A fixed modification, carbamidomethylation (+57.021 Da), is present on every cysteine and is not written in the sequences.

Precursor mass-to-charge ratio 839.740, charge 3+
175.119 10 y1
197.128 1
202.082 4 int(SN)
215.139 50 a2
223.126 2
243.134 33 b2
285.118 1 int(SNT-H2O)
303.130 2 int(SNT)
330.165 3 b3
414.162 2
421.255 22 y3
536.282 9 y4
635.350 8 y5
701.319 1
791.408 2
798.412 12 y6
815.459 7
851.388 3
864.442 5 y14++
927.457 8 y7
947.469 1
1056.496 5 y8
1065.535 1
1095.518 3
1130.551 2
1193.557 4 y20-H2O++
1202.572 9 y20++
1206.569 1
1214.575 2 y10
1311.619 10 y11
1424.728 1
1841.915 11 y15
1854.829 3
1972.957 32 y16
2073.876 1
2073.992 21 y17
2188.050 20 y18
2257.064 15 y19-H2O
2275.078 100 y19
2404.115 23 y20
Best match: IESNTMNFRLPSAEEYVDFVR (very high, 99%)
Chemical formula: C111H169N29O36S; Bonds covered: 16 of 20; Taxon: Nitrososphaera viennensis; Residues the ladder does not order: F8-L10, S12-A13, F19-V20

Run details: Derived from Nitrososphaera viennensis EN76. The sample: strain: EN76; material: cells; treatment: copper limitation (TETA chelator); time: 13 days; extract: TRIzol protein extract. Digestion of the proteins employed trypsin. The spectra were recorded on Q Exactive Plus. Fragment peaks have been charge-reduced to 1+ wherever their charge could be determined.